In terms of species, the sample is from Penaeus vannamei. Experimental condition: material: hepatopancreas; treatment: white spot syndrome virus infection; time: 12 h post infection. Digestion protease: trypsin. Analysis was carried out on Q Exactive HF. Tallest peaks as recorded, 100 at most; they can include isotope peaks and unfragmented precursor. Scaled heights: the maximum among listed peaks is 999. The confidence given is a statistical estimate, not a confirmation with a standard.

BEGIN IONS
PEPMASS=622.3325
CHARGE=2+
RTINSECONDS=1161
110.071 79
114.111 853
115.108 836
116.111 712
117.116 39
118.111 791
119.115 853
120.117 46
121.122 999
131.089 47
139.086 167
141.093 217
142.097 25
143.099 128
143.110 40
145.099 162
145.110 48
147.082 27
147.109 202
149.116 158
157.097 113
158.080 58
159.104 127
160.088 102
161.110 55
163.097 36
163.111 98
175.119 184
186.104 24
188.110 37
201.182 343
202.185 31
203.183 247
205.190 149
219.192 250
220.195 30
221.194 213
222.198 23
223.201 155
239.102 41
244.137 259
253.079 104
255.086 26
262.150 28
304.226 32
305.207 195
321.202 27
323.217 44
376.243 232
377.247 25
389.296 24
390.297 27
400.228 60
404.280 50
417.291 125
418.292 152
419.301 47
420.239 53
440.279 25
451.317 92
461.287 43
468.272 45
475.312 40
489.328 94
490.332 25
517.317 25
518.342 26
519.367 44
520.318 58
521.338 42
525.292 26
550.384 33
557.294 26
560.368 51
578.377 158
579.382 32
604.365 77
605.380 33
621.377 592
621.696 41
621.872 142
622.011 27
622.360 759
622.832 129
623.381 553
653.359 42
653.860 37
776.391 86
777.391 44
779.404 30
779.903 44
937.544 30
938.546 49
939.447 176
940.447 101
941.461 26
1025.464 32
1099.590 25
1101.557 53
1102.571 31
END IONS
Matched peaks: 175.12 = y1 | 776.39 = y8 | 468.27 = b1 | 525.29 = b2 | 440.28 = a1 | 114.11 = tag reporter | 115.11 = tag reporter | 116.11 = tag reporter | 117.12 = tag reporter | 118.11 = tag reporter | 119.12 = tag reporter | 120.12 = tag reporter | 121.12 = tag reporter | 777.39 = y8+i
Proposed peptide: (+304.21)-YGASGTVER - 0.90
Formula: C46[13C]7H86N15[15N]O18
Theoretical neutral mass: 1242.6511 Da
Error: -0.5 ppm
Matched intensity: 39%
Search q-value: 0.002
From protein: Innexin (inx, A0A3R7MI87)
Protein's organism: Penaeus vannamei
Neutral mass: 1242.650 Da